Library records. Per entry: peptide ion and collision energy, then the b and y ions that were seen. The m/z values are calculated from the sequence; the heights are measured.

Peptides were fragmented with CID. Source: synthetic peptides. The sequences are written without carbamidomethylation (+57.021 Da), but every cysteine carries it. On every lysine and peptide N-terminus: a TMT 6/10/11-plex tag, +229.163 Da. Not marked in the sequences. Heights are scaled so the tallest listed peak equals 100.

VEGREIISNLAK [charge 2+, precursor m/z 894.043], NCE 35
329.2386|4.00 b1
376.2757|32.01 y1
447.3128|23.00 y2
458.2812|17.00 b2
515.3027|4.00 b3
560.3969|12.00 y3
614.3484|13.00 b9++
636.8955|3.00 y9++
665.4062|100.00 y10++
671.4038|20.00 b4
674.4398|10.00 y4
706.4089|12.00 b11++
729.9275|10.00 y11++
761.4719|35.01 y5
800.4464|18.01 b5
874.5559|18.01 y6
913.5305|7.00 b6
987.6400|18.99 y7
1026.6145|13.00 b7
1113.6465|5.00 b8
1116.6826|18.01 y8
1227.6895|10.00 b9
1329.8052|9.00 y10
1340.7736|9.00 b10
1411.8107|25.00 b11
1458.8478|5.00 y11

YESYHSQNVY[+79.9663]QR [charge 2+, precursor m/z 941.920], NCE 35
393.2336|7.00 b1
487.7082|1.00 y7++
498.7349|3.00 b6++
522.2761|21.00 b2
546.2072|11.00 y3
562.7642|1.00 b7++
609.3082|8.00 b3
619.7856|2.00 b8++
637.7693|1.00 y9++
645.2756|7.00 y4
669.3198|3.00 b9++
681.2853|4.00 y10++
745.8066|3.00 y11++
759.3185|8.00 y5
772.3715|18.01 b4
790.8347|7.00 b10++
854.8640|8.00 b11++
887.3771|28.00 y6
909.4304|100.00 b5
974.4091|20.00 y7
996.4624|9.00 b6
1111.4680|18.01 y8
1124.5210|8.00 b7
1238.5640|8.00 b8
1274.5314|7.00 y9
1337.6323|10.00 b9
1361.5634|13.00 y10
1490.6060|4.00 y11
1580.6620|1.00 b10
1708.7206|8.00 b11

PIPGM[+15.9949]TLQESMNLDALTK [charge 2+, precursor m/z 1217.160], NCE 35
376.2757|15.38 y1
440.3070|46.14 b2
477.3234|15.38 y2
590.4075|15.38 y3
661.4446|84.62 y4
776.4716|15.38 y5
842.4644|7.69 b6
889.5556|15.38 y6
955.5484|100.00 b7
997.5104|23.07 y16++
1003.5985|15.38 y7
1083.6069|7.69 b8
1134.6390|15.38 y8
1350.7136|7.69 y10
1478.7722|7.69 y11
1544.7650|7.69 b12
1657.8491|7.69 b13
1692.9039|7.69 y13
1772.8760|30.76 b14
1994.0135|38.45 y16

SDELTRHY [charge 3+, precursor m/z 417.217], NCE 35
182.0812|32.01 y1
288.6481|11.00 y4++
317.2022|2.00 b1
319.1401|12.00 y2
345.1901|30.00 y5++
409.7114|27.00 y6++
432.2292|58.01 b2
466.2560|37.01 b6++
467.2249|12.00 y7++
475.2412|18.01 y3
534.7854|100.00 b7++
561.2718|62.01 b3
576.2889|48.00 y4
674.3558|8.00 b4
689.3729|4.00 y5
775.4035|2.00 b5
931.5046|2.00 b6